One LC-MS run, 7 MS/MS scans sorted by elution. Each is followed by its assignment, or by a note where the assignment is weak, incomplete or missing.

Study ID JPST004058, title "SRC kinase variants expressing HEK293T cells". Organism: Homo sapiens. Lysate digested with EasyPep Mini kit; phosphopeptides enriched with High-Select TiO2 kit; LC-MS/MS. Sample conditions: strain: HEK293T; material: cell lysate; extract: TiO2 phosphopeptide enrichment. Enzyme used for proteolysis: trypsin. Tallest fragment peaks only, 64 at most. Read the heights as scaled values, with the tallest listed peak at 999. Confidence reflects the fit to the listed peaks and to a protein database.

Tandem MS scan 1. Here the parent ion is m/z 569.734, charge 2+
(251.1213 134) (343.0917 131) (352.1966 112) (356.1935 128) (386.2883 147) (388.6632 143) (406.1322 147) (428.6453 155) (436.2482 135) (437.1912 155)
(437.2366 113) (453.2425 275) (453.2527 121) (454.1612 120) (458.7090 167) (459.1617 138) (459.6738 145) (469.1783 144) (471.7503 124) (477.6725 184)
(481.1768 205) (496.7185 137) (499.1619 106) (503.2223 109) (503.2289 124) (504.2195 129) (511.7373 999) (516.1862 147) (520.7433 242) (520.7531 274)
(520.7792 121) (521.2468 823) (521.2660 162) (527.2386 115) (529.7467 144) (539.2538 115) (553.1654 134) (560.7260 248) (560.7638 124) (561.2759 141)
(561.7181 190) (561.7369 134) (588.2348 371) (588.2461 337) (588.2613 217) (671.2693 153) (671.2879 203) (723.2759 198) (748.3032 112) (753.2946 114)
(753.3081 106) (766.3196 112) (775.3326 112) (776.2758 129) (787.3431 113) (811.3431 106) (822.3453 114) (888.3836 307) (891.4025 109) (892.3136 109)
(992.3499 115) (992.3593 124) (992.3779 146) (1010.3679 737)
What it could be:
1. KGPST[+79.9663]PY[+79.9663]TK [tentative, 40%]
2. KGPS[+79.9663]TPY[+79.9663]TK [speculative, 30%]
3. KGPST[+79.9663]PYT[+79.9663]K [speculative, 15%]
4. KGPS[+79.9663]TPYT[+79.9663]K [speculative, 10%]
The doubt is over which residue is modified.
Protein: SWI/SNF complex subunit SMARCC2 (SMARCC2, Q8TAQ2)
Peak annotations (first sequence):
(251.1213 134) [?] (343.0917 131) [?] (352.1966 112) [b4-H2O] (356.1935 128) [?] (386.2883 147) [?] (388.6632 143) [?] (406.1322 147) [?] (428.6453 155) [y6^2] (436.2482 135) [?] (437.1912 155) [?]
(437.2366 113) [?] (453.2425 275) [b5-H3PO4] (453.2527 121) [?] (454.1612 120) [?] (458.7090 167) [?] (459.1617 138) [?] (459.6738 145) [?] (469.1783 144) [?] (471.7503 124) [?] (477.6725 184) [?]
(481.1768 205) [?] (496.7185 137) [?] (499.1619 106) [?] (503.2223 109) [?] (503.2289 124) [?] (504.2195 129) [?] (511.7373 999) [?] (516.1862 147) [?] (520.7433 242) [precursor-H3PO4^2] (520.7531 274) [?]
(520.7792 121) [?] (521.2468 823) [?] (521.2660 162) [?] (527.2386 115) [?] (529.7467 144) [?] (539.2538 115) [?] (553.1654 134) [?] (560.7260 248) [precursor-H2O^2] (560.7638 124) [?] (561.2759 141) [?]
(561.7181 190) [?] (561.7369 134) [?] (588.2348 371) [?] (588.2461 337) [y4] (588.2613 217) [?] (671.2693 153) [?] (671.2879 203) [y5-H3PO4] (723.2759 198) [?] (748.3032 112) [?] (753.2946 114) [?]
(753.3081 106) [?] (766.3196 112) [?] (775.3326 112) [?] (776.2758 129) [?] (787.3431 113) [?] (811.3431 106) [?] (822.3453 114) [?] (888.3836 307) [?] (891.4025 109) [?] (892.3136 109) [?]
(992.3499 115) [b8] (992.3593 124) [?] (992.3779 146) [?] (1010.3679 737) [y8]

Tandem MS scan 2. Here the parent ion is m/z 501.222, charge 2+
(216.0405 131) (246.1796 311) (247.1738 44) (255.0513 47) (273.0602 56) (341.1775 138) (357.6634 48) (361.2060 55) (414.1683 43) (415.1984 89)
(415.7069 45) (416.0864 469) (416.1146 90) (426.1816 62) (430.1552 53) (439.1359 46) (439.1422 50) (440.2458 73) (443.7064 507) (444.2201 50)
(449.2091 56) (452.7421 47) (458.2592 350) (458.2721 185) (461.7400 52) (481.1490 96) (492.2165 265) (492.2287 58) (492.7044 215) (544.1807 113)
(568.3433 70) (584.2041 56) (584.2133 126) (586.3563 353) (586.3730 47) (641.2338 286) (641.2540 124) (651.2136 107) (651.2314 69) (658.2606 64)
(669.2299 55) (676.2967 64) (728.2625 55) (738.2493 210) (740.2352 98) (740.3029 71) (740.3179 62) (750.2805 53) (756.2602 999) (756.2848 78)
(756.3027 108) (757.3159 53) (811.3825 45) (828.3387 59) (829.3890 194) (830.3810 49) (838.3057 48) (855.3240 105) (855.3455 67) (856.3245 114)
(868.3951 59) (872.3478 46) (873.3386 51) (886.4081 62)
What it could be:
1. DGY[+79.9663]KPDVK [firm, 99%]
PTMs: phosphorylation on Y3 | Matched intensity: 67% | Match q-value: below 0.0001 | Protein: U4/U6.U5 tri-snRNP-associated protein 1 (SART1, O43290) | Order not shown by the fragments: none
Peak annotations:
(216.0405 131) [imm(Y(ph))] (246.1796 311) [y2] (247.1738 44) [?] (255.0513 47) [?] (273.0602 56) [?] (341.1775 138) [?] (357.6634 48) [?] (361.2060 55) [y3] (414.1683 43) [?] (415.1984 89) [y6^2]
(415.7069 45) [?] (416.0864 469) [b3] (416.1146 90) [?] (426.1816 62) [?] (430.1552 53) [?] (439.1359 46) [?] (439.1422 50) [?] (440.2458 73) [y4-H2O] (443.7064 507) [y7^2] (444.2201 50) [?]
(449.2091 56) [?] (452.7421 47) [?] (458.2592 350) [y4] (458.2721 185) [?] (461.7400 52) [?] (481.1490 96) [?] (492.2165 265) [precursor-H2O^2] (492.2287 58) [?] (492.7044 215) [precursor-NH3^2] (544.1807 113) [b4]
(568.3433 70) [y5-H2O] (584.2041 56) [?] (584.2133 126) [internal Y[+79.9663]KPD] (586.3563 353) [y5] (586.3730 47) [?] (641.2338 286) [b5] (641.2540 124) [?] (651.2136 107) [?] (651.2314 69) [?] (658.2606 64) [?]
(669.2299 55) [?] (676.2967 64) [?] (728.2625 55) [a6] (738.2493 210) [b6-H2O] (740.2352 98) [?] (740.3029 71) [?] (740.3179 62) [?] (750.2805 53) [?] (756.2602 999) [b6] (756.2848 78) [?]
(756.3027 108) [?] (757.3159 53) [?] (811.3825 45) [y6-H2O] (828.3387 59) [?] (829.3890 194) [y6] (830.3810 49) [?] (838.3057 48) [b7-NH3] (855.3240 105) [b7] (855.3455 67) [?] (856.3245 114) [b7 iso1]
(868.3951 59) [y7-H2O] (872.3478 46) [?] (873.3386 51) [?] (886.4081 62) [y7]

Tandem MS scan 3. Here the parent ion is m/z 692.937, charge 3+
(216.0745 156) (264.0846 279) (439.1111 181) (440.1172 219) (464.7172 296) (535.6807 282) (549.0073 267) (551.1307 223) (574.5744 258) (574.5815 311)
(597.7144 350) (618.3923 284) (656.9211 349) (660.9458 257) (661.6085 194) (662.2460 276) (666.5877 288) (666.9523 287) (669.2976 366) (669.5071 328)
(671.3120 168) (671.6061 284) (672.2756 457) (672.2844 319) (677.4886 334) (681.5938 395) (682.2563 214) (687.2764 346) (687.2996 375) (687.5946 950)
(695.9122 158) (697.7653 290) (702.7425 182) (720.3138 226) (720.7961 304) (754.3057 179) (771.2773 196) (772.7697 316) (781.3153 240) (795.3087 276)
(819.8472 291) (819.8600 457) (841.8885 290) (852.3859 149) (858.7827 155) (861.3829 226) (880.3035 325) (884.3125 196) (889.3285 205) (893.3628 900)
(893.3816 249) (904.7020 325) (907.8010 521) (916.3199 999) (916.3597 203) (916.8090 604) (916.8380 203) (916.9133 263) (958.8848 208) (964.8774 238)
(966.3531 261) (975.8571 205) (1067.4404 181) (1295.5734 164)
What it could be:
1. C[+57.0215]MM[+15.9949]AQYNRHDS[+79.9663]PEDVK [good, 85%]
PTMs: carbamidomethylation on C1, oxidation on M3 and phosphorylation on S11 | Matched intensity: 23% | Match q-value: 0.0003 | Protein: Stress-induced-phosphoprotein 1 (STIP1, P31948) | Order not shown by the fragments: A4-Q5, Y6-D10, S11-D14, V15-K16
Peak annotations:
(216.0745 156) [?] (264.0846 279) [a2] (439.1111 181) [b3] (440.1172 219) [?] (464.7172 296) [?] (535.6807 282) [?] (549.0073 267) [?] (551.1307 223) [?] (574.5744 258) [?] (574.5815 311) [?]
(597.7144 350) [?] (618.3923 284) [?] (656.9211 349) [?] (660.9458 257) [?] (661.6085 194) [?] (662.2460 276) [b10^2] (666.5877 288) [?] (666.9523 287) [?] (669.2976 366) [?] (669.5071 328) [?]
(671.3120 168) [y11-H3PO4^2] (671.6061 284) [precursor-CH4SO^3] (672.2756 457) [?] (672.2844 319) [?] (677.4886 334) [?] (681.5938 395) [?] (682.2563 214) [?] (687.2764 346) [?] (687.2996 375) [?] (687.5946 950) [?]
(695.9122 158) [?] (697.7653 290) [?] (702.7425 182) [?] (720.3138 226) [y11^2] (720.7961 304) [?] (754.3057 179) [y6] (771.2773 196) [?] (772.7697 316) [?] (781.3153 240) [?] (795.3087 276) [?]
(819.8472 291) [y13^2] (819.8600 457) [?] (841.8885 290) [?] (852.3859 149) [?] (858.7827 155) [?] (861.3829 226) [?] (880.3035 325) [?] (884.3125 196) [?] (889.3285 205) [?] (893.3628 900) [y14^2]
(893.3816 249) [?] (904.7020 325) [?] (907.8010 521) [b14-NH3^2] (916.3199 999) [b14^2] (916.3597 203) [?] (916.8090 604) [?] (916.8380 203) [?] (916.9133 263) [?] (958.8848 208) [y15^2] (964.8774 238) [?]
(966.3531 261) [?] (975.8571 205) [?] (1067.4404 181) [?] (1295.5734 164) [?]

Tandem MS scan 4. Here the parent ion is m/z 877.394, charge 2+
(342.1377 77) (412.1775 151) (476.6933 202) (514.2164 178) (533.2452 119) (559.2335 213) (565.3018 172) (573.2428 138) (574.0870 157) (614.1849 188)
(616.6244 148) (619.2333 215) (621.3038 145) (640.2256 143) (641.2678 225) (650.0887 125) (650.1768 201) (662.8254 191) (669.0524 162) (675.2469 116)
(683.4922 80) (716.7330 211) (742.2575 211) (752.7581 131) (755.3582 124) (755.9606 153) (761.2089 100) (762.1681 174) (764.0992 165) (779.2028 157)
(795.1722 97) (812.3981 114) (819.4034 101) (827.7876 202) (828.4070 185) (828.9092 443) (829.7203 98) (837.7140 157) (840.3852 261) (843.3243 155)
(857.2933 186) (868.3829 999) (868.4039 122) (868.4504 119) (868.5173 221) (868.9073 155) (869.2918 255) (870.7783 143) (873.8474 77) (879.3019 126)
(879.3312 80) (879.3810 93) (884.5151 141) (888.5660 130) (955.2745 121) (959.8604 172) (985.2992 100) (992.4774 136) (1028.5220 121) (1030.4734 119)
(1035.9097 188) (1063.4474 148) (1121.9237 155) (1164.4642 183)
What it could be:
1. EDNTVVDIGSS[+79.9663]PERR [fair, 80%]
2. EDNTVVDIGS[+79.9663]SPERR [speculative, 10%]
The doubt is over which residue is modified.
Protein: Zinc finger protein 875 (ZNF875, P10072)
Peak annotations (first sequence):
(342.1377 77) [?] (412.1775 151) [?] (476.6933 202) [?] (514.2164 178) [?] (533.2452 119) [?] (559.2335 213) [b5] (565.3018 172) [?] (573.2428 138) [?] (574.0870 157) [?] (614.1849 188) [?]
(616.6244 148) [?] (619.2333 215) [?] (621.3038 145) [?] (640.2256 143) [?] (641.2678 225) [b6-NH3] (650.0887 125) [?] (650.1768 201) [?] (662.8254 191) [?] (669.0524 162) [?] (675.2469 116) [?]
(683.4922 80) [?] (716.7330 211) [?] (742.2575 211) [?] (752.7581 131) [?] (755.3582 124) [y13^2] (755.9606 153) [?] (761.2089 100) [?] (762.1681 174) [?] (764.0992 165) [?] (779.2028 157) [?]
(795.1722 97) [?] (812.3981 114) [?] (819.4034 101) [?] (827.7876 202) [?] (828.4070 185) [precursor-H3PO4^2] (828.9092 443) [?] (829.7203 98) [?] (837.7140 157) [?] (840.3852 261) [?] (843.3243 155) [?]
(857.2933 186) [?] (868.3829 999) [y7] (868.4039 122) [b8-H2O] (868.4504 119) [?] (868.5173 221) [?] (868.9073 155) [?] (869.2918 255) [?] (870.7783 143) [?] (873.8474 77) [?] (879.3019 126) [?]
(879.3312 80) [?] (879.3810 93) [?] (884.5151 141) [?] (888.5660 130) [?] (955.2745 121) [?] (959.8604 172) [?] (985.2992 100) [?] (992.4774 136) [?] (1028.5220 121) [?] (1030.4734 119) [b10]
(1035.9097 188) [?] (1063.4474 148) [?] (1121.9237 155) [?] (1164.4642 183) [?]

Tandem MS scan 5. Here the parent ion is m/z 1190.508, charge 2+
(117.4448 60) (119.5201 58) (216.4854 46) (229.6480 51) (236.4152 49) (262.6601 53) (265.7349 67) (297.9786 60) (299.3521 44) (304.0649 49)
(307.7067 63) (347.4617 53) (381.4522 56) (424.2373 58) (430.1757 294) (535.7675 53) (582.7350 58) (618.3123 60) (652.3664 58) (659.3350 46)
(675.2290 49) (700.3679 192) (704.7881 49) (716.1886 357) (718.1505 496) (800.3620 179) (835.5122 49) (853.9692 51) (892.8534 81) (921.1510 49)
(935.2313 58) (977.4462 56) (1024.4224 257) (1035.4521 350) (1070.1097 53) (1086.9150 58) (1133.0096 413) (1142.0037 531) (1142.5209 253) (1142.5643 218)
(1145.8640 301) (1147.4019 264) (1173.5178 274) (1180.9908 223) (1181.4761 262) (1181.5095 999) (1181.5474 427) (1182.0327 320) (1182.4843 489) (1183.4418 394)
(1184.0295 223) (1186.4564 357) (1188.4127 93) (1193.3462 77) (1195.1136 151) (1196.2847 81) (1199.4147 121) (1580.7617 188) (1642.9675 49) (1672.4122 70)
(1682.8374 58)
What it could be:
1. EHYPVSSPSS[+79.9663]PS[+79.9663]PPAQPGGVSR [speculative, 25%]
2. EHYPVSSPS[+79.9663]SPS[+79.9663]PPAQPGGVSR [speculative, 15%]
3. EHYPVSSPS[+79.9663]S[+79.9663]PSPPAQPGGVSR [speculative, 10%]
The doubt is over which residue is modified.
Peak annotations (first sequence):
(117.4448 60) [?] (119.5201 58) [?] (216.4854 46) [?] (229.6480 51) [?] (236.4152 49) [?] (262.6601 53) [?] (265.7349 67) [?] (297.9786 60) [?] (299.3521 44) [?] (304.0649 49) [?]
(307.7067 63) [?] (347.4617 53) [?] (381.4522 56) [?] (424.2373 58) [?] (430.1757 294) [b3] (535.7675 53) [?] (582.7350 58) [?] (618.3123 60) [?] (652.3664 58) [?] (659.3350 46) [?]
(675.2290 49) [?] (700.3679 192) [y7] (704.7881 49) [?] (716.1886 357) [?] (718.1505 496) [?] (800.3620 179) [b7] (835.5122 49) [?] (853.9692 51) [?] (892.8534 81) [?] (921.1510 49) [?]
(935.2313 58) [?] (977.4462 56) [?] (1024.4224 257) [?] (1035.4521 350) [?] (1070.1097 53) [?] (1086.9150 58) [?] (1133.0096 413) [?] (1142.0037 531) [?] (1142.5209 253) [?] (1142.5643 218) [?]
(1145.8640 301) [?] (1147.4019 264) [?] (1173.5178 274) [?] (1180.9908 223) [?] (1181.4761 262) [?] (1181.5095 999) [precursor-H2O^2] (1181.5474 427) [?] (1182.0327 320) [?] (1182.4843 489) [?] (1183.4418 394) [?]
(1184.0295 223) [?] (1186.4564 357) [?] (1188.4127 93) [?] (1193.3462 77) [?] (1195.1136 151) [?] (1196.2847 81) [?] (1199.4147 121) [?] (1580.7617 188) [?] (1642.9675 49) [?] (1672.4122 70) [?]
(1682.8374 58) [?]

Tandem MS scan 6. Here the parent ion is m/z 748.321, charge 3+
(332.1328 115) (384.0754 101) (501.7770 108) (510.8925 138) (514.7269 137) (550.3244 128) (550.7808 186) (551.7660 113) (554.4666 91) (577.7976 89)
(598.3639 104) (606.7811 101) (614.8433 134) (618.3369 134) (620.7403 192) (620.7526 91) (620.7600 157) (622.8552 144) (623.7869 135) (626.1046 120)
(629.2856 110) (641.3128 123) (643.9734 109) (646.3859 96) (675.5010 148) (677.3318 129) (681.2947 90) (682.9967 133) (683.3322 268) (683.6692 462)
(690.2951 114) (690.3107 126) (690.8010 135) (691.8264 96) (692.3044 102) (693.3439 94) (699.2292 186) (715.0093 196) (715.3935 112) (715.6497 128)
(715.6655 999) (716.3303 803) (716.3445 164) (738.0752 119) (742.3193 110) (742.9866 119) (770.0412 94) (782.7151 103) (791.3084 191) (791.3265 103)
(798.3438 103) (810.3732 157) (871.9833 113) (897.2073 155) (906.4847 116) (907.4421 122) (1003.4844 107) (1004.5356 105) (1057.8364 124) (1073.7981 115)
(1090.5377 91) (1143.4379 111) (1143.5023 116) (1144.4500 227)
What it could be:
1. SES[+79.9663]PFRETEPLVS[+79.9663]PHQDK [tentative, 40%]
2. S[+79.9663]ESPFRETEPLVS[+79.9663]PHQDK [speculative, 15%]
The doubt is over which residue is modified.
Peak annotations (first sequence):
(332.1328 115) [?] (384.0754 101) [b3] (501.7770 108) [y9-H3PO4^2] (510.8925 138) [?] (514.7269 137) [?] (550.3244 128) [?] (550.7808 186) [?] (551.7660 113) [?] (554.4666 91) [?] (577.7976 89) [?]
(598.3639 104) [?] (606.7811 101) [?] (614.8433 134) [?] (618.3369 134) [?] (620.7403 192) [?] (620.7526 91) [b10^2] (620.7600 157) [?] (622.8552 144) [?] (623.7869 135) [?] (626.1046 120) [?]
(629.2856 110) [?] (641.3128 123) [?] (643.9734 109) [?] (646.3859 96) [?] (675.5010 148) [?] (677.3318 129) [?] (681.2947 90) [?] (682.9967 133) [?] (683.3322 268) [?] (683.6692 462) [?]
(690.2951 114) [?] (690.3107 126) [?] (690.8010 135) [?] (691.8264 96) [?] (692.3044 102) [?] (693.3439 94) [y6-H3PO4] (699.2292 186) [?] (715.0093 196) [?] (715.3935 112) [?] (715.6497 128) [?]
(715.6655 999) [precursor-H3PO4^3] (716.3303 803) [?] (716.3445 164) [?] (738.0752 119) [?] (742.3193 110) [precursor-H2O^3] (742.9866 119) [?] (770.0412 94) [?] (782.7151 103) [?] (791.3084 191) [y6] (791.3265 103) [?]
(798.3438 103) [?] (810.3732 157) [?] (871.9833 113) [?] (897.2073 155) [?] (906.4847 116) [?] (907.4421 122) [?] (1003.4844 107) [?] (1004.5356 105) [?] (1057.8364 124) [?] (1073.7981 115) [?]
(1090.5377 91) [?] (1143.4379 111) [b9] (1143.5023 116) [?] (1144.4500 227) [?]

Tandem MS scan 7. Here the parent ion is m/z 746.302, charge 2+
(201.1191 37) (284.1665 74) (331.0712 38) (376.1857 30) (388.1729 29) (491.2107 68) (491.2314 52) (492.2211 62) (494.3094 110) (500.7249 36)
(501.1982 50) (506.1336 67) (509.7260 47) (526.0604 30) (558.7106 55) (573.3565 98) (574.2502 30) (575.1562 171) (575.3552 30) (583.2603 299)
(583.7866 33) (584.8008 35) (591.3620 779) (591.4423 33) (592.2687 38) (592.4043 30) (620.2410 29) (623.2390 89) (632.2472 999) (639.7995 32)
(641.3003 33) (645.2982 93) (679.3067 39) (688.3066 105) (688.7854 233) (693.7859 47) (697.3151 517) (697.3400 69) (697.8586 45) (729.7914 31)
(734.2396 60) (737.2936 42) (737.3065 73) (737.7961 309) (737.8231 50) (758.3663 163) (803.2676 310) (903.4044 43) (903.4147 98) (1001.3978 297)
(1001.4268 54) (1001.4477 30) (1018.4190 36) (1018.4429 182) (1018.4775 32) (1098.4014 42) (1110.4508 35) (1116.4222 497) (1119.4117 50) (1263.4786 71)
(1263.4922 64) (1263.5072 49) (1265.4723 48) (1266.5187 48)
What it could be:
1. DLFDY[+79.9663]S[+79.9663]PPLHK [firm, 99%]
PTMs: phosphorylation on Y5 and phosphorylation on S6 | Matched intensity: 75% | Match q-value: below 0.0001 | Protein: Bcl-2-associated transcription factor 1 (BCLAF1, Q9NYF8) | Order not shown by the fragments: P8-L9, H10-K11
Peak annotations:
(201.1191 37) [?] (284.1665 74) [y2] (331.0712 38) [?] (376.1857 30) [b3] (388.1729 29) [?] (491.2107 68) [b4] (491.2314 52) [?] (492.2211 62) [?] (494.3094 110) [y4] (500.7249 36) [?]
(501.1982 50) [y7^2] (506.1336 67) [internal FDY[+79.9663]] (509.7260 47) [y8-H3PO4^2] (526.0604 30) [internal DY[+79.9663]S[+79.9663]] (558.7106 55) [y8^2] (573.3565 98) [?] (574.2502 30) [?] (575.1562 171) [?] (575.3552 30) [?] (583.2603 299) [y9-H3PO4^2]
(583.7866 33) [?] (584.8008 35) [?] (591.3620 779) [y5] (591.4423 33) [?] (592.2687 38) [?] (592.4043 30) [?] (620.2410 29) [?] (623.2390 89) [y9-H2O^2] (632.2472 999) [y9^2] (639.7995 32) [y10-H3PO4^2]
(641.3003 33) [?] (645.2982 93) [?] (679.3067 39) [?] (688.3066 105) [?] (688.7854 233) [y10^2] (693.7859 47) [?] (697.3151 517) [precursor-H3PO4^2] (697.3400 69) [?] (697.8586 45) [?] (729.7914 31) [?]
(734.2396 60) [b5] (737.2936 42) [precursor-H2O^2] (737.3065 73) [?] (737.7961 309) [precursor-NH3^2] (737.8231 50) [?] (758.3663 163) [y6] (803.2676 310) [b6-H3PO4] (903.4044 43) [?] (903.4147 98) [y7-H3PO4] (1001.3978 297) [y7]
(1001.4268 54) [?] (1001.4477 30) [?] (1018.4190 36) [?] (1018.4429 182) [y8-H3PO4] (1018.4775 32) [?] (1098.4014 42) [y8-H2O] (1110.4508 35) [b9-H3PO4] (1116.4222 497) [y8] (1119.4117 50) [?] (1263.4786 71) [y9]
(1263.4922 64) [?] (1263.5072 49) [?] (1265.4723 48) [?] (1266.5187 48) [?]